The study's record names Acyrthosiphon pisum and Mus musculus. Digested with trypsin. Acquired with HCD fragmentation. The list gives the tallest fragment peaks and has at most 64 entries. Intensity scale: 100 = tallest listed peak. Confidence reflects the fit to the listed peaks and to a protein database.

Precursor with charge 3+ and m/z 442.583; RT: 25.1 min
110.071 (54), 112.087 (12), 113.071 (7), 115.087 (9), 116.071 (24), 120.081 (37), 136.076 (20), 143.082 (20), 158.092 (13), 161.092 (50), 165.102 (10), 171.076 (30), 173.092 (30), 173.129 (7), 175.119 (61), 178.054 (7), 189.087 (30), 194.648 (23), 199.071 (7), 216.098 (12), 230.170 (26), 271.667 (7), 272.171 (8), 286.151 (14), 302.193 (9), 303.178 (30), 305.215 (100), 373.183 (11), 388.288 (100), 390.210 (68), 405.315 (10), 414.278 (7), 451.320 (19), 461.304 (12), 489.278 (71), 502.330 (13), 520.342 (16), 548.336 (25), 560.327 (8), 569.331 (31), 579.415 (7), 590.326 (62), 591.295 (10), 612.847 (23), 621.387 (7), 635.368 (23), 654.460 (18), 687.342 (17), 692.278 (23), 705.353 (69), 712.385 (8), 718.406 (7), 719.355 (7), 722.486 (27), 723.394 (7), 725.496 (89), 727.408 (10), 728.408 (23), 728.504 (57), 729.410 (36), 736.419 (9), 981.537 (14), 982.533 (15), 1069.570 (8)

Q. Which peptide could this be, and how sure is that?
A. TSK(+304.21)DTVSQR (secure, 99%)

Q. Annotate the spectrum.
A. 175.12 y1, 303.18 y2, 390.21 y3, 489.28 y4, 590.33 y5, 705.35 y6, 569.33 y7++, 612.85 y8++, 189.09 b2, 621.39 b3, 736.42 b4, 158.09 y1-NH3, 286.15 y2-NH3, 373.18 y3-NH3, 687.34 y6-H2O, 560.33 y7-H2O++, 171.08 b2-H2O, 302.19 b3-H2O++, 718.41 b4-H2O, 161.09 a2, 635.37 internal SK(+304.21)D, 112.09 imm R-NH3, 305.22 cleaved tag

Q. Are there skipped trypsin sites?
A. It contains 1, located after K3.

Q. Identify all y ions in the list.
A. y1, y2, y3, y4, y5, y6, y7 and y8.

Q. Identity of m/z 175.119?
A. Identity of m/z 175.119: y1 - the last residue (R), charge 1+.